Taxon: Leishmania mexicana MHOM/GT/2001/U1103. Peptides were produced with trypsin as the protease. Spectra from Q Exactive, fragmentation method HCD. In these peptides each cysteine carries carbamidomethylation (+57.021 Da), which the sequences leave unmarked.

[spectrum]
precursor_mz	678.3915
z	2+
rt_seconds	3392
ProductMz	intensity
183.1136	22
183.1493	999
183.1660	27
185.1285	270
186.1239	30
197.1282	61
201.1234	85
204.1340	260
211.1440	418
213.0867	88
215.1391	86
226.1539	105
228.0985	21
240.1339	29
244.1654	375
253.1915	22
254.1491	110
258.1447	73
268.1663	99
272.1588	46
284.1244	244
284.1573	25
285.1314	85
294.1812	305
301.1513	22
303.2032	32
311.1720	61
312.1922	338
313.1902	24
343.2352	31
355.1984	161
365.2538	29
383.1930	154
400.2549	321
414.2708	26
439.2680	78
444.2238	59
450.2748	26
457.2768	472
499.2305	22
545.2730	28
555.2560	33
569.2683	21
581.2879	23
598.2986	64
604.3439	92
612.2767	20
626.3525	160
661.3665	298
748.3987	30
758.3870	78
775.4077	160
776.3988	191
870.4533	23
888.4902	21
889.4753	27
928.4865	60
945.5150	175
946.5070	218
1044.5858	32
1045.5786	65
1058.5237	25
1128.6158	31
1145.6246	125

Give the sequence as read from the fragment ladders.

Precursor: m/z 678.3915; charge: 2+; neutral mass: 1354.768 Da.

The y ions, taken from the C-terminus, build up from water plus a proton (19.018):
y2 204.1340: +185.1162 = a mass that would fit G + K
y3 303.2032: +99.0692 = V
y4 400.2549: +97.0517 = P
y5 457.2768: +57.0219 = G
y6 604.3439: +147.0671 = F
y7 661.3665: +57.0226 = G
y8 775.4077: +114.0412 = N
y9 888.4902: +113.0825 = L/I
y10 945.5150: +57.0248 = G
y11 1044.5858: +99.0708 = V
y12 1145.6246: +101.0388 = T
Mass difference, last y ion to MH+: 210.15 = a mass that would fit L/I + P

The b series is read from the N-terminus and starts from a proton (1.007):
b2 211.1440: +210.1367 = a mass that would fit L/I + P
b3 312.1922: +101.0482 = T

So far the sequence reads [210.1367]TVGLNGFGPV[185.1162], with masses in place of the unread parts. L stands for leucine or isoleucine, which have the same mass.

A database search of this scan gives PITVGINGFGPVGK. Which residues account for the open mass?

210.1367 Da is PI, whose residues add up to 210.137.
185.1162 Da is GK, whose residues add up to 185.116.
Calculated mass 1354.761 Da; observed 1354.768 Da.

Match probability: 99%
Ion assignments:
* 183.1136 = TV-H2O internal
* 183.1493 = a_2
* 186.1239 = y_2-H2O
* 197.1282 = PV internal
* 201.1234 = TV internal
* 204.1340 = y_2
* 211.1440 = b_2
* 215.1391 = IT internal
* 240.1339 = TVG-H2O internal
* 254.1491 = GPV internal
* 258.1447 = TVG internal
* 294.1812 = b_3-H2O
* 303.2032 = y_3
* 311.1720 = GPVG internal
* 312.1922 = b_3
* 400.2549 = y_4
* 450.2748 = b_5-H2O
* 457.2768 = y_5
* 604.3439 = y_6
* 661.3665 = y_7
* 758.3870 = y_8-NH3
* 775.4077 = y_8
* 888.4902 = y_9
* 928.4865 = y_10-NH3
* 945.5150 = y_10
* 1044.5858 = y_11
* 1128.6158 = y_12-NH3
* 1145.6246 = y_12